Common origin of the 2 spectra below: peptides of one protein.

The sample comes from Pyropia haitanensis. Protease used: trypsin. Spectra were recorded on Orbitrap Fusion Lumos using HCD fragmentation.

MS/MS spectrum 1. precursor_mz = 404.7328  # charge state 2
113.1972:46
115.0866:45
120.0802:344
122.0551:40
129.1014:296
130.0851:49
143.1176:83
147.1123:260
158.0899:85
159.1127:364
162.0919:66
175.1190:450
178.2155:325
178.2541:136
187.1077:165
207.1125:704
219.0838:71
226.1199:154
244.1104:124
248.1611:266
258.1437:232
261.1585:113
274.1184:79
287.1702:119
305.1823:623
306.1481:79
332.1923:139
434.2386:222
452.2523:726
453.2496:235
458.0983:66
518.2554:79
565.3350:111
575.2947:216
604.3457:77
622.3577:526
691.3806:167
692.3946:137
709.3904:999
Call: VSGIFGTK (confidence 0.99)
Fragment matches:
m/z 709.3904: y7
m/z 452.2523: y4
m/z 305.1823: y3
m/z 622.3577: y6
m/z 159.1127: a2
m/z 120.0802: imm. F
m/z 129.1014: y1-H2O
m/z 248.1611: y2
m/z 147.1123: y1
m/z 258.1437: int SGI
m/z 434.2386: y4-H2O
m/z 691.3806: y7-H2O
m/z 187.1077: b2
m/z 226.1199: b3-H2O
m/z 287.1702: y3-H2O
m/z 261.1585: int IF
m/z 565.3350: y5
m/z 306.1481: int FGT
m/z 604.3457: y6-H2O
m/z 130.0851: y1-NH3

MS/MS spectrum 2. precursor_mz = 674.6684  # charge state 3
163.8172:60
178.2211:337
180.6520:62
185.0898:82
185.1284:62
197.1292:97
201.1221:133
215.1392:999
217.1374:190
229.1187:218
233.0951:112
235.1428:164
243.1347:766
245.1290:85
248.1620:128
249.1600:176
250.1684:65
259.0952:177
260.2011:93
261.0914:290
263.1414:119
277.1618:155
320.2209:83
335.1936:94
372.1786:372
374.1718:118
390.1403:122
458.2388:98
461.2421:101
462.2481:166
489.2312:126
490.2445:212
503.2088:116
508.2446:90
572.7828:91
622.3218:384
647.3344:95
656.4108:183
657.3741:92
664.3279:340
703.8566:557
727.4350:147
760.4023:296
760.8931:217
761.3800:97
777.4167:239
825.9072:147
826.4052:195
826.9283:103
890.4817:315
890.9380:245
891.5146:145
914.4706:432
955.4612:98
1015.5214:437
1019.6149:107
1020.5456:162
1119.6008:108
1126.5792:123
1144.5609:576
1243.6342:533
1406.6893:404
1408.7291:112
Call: LEEMIYVETHLNNTSTK (confidence 0.99)
Fragment matches:
m/z 215.1392: a2
m/z 243.1347: b2
m/z 1144.5609: y10
m/z 703.8566: y12 2+
m/z 1243.6342: y11
m/z 1015.5214: y9
m/z 914.4706: y8
m/z 1406.6893: y12
m/z 622.3218: y11 2+
m/z 372.1786: b3
m/z 664.3279: y6
m/z 760.4023: y13 2+
m/z 261.0914: int EM
m/z 777.4167: y7
m/z 229.1187: int VE
m/z 826.4052: y14 2+ iso1
m/z 259.0952: int EE
m/z 235.1428: int YV-CO
m/z 825.9072: y14 2+
m/z 201.1221: int VE-CO
m/z 248.1620: y2
m/z 263.1414: int YV
m/z 233.0951: int EM-CO
m/z 335.1936: y3
m/z 572.7828: y10 2+

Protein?
Uncharacterized protein (I4F81_005541, A0ACC3BYM7, Pyropia yezoensis).

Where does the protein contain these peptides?
VSGIFGTK (70-77), LEEMIYVETHLNNTSTK (318-334).

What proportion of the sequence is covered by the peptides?
7% (25 of 384 residues).